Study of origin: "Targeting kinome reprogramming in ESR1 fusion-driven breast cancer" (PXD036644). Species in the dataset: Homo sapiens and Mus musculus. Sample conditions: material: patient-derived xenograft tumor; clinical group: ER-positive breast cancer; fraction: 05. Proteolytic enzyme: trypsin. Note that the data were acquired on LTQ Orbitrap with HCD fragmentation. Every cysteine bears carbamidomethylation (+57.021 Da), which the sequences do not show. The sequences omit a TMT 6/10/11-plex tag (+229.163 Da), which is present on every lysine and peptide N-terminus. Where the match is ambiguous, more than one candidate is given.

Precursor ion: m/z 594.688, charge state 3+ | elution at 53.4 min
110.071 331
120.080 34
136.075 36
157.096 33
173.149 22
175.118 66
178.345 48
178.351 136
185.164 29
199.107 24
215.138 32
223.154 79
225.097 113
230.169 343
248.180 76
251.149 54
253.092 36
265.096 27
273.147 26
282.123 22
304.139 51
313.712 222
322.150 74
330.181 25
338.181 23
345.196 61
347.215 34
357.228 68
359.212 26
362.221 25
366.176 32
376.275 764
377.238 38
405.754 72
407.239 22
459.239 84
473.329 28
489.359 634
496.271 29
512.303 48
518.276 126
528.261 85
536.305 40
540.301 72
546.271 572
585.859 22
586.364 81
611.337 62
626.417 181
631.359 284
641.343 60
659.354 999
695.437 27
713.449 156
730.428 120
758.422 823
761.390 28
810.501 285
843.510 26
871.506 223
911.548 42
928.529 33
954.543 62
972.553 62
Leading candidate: DNSLVLTPSHIK
ID confidence: near certain, 99%
Other candidates: none found
Modifications: only the fixed ones | Matched intensity: 85% | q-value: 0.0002 | Observed mass: 1781.042 Da | Order not fixed by the main ion series: none
Matched peaks:
- Imm-H, 110.071
- internal TP, 199.107
- internal LT, 215.138
- internal HI-CO, 223.154
- internal SH, 225.097
- intact tag, 230.169
- internal HI, 251.149
- internal PSH-H2O, 304.139
- y3++, 313.712
- internal PSH, 322.150
- internal SHI, 338.181
- b1, 345.196
- y4++, 357.228
- y1, 376.275
- y5++, 405.754
- b2, 459.239
- y2, 489.359
- a3, 518.276
- b3-H2O, 528.261
- b3, 546.271
- y3, 626.417
- a4, 631.359
- b4-H2O, 641.343
- b4, 659.354
- y4-H2O, 695.437
- y4, 713.449
- a5, 730.428
- b5, 758.422
- y5, 810.501
- a6, 843.510
- b6, 871.506
- y6, 911.548
- b7-H2O, 954.543
- b7, 972.553